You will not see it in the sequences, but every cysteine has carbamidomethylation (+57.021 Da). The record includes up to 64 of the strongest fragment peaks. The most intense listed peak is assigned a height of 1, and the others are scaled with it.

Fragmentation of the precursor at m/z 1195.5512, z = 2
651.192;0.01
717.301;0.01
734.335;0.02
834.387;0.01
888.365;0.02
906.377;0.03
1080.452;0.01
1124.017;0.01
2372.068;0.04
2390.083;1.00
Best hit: GSNCMGSLVSSSYILTAAHCFK 0.60
Precursor neutral mass: 2389.088 Da
Fragment annotation:
* 834.39 = y7
* 906.38 = b9
* 1080.45 = b11
* 888.37 = b9-H2O
* 2390.08 = precursor

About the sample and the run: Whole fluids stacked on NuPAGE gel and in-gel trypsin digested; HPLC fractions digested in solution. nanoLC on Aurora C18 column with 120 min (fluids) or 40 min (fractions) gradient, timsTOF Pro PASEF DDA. The protease used was trypsin. Spectra from timsTOF Pro.